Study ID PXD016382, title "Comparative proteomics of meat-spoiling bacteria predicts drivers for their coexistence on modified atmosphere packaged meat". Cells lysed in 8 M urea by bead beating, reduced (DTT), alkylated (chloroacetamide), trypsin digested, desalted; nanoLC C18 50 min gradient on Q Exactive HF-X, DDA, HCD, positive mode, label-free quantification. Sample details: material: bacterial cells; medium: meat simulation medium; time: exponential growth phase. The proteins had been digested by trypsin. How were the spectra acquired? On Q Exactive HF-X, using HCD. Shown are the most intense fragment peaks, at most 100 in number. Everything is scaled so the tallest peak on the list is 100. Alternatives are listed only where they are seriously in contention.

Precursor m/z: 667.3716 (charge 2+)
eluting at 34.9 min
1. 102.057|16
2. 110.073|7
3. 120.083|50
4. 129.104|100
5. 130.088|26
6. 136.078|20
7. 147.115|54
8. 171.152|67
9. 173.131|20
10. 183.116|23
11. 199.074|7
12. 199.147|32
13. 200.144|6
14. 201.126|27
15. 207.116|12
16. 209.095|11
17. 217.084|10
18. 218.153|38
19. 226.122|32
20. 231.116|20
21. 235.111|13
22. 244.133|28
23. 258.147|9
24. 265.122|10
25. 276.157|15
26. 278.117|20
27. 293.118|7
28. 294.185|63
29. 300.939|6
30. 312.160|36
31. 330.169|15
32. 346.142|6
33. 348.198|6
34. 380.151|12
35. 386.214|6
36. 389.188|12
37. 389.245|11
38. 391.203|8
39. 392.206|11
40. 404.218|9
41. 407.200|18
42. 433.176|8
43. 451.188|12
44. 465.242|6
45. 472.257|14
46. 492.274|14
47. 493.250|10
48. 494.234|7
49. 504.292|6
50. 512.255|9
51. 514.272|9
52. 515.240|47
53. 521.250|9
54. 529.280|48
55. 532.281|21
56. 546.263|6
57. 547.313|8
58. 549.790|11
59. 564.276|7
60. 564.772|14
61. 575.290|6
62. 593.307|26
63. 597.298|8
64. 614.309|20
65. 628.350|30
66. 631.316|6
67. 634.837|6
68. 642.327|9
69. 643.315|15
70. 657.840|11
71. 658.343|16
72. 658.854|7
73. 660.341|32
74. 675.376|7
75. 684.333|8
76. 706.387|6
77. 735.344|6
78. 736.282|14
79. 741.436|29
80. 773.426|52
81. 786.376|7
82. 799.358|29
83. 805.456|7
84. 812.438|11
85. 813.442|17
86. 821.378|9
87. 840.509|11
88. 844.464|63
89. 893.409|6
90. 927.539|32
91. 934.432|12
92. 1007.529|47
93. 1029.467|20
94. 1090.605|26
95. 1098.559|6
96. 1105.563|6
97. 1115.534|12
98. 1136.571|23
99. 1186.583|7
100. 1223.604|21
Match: DKYSVIVGPNNK (prob. 0.99)
Modifications: none
Elemental formula: C59H96N16O19
Calculated mass: 1332.7038 Da
Explained intensity: 33%
Bonds covered: 8 of 11
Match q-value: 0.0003
Measured neutral mass: 1332.729 Da
Fragment ions: 147.115 (y1) | 472.257 (y4) | 529.280 (y5) | 628.350 (y6) | 741.436 (y7) | 840.509 (y8) | 927.539 (y9) | 1090.605 (y10) | 244.133 (b2) | 407.200 (b3) | 494.234 (b4) | 593.307 (b5) | 706.387 (b6) | 805.456 (b7) | 129.104 (y1-H2O) | 130.088 (y1-NH3) | 512.255 (y5-NH3) | 226.122 (b2-H2O) | 389.188 (b3-H2O) | 575.290 (b5-H2O) | 844.464 (b8-H2O) | 658.854 (parent-NH3²⁺) | 136.078 (imm Y)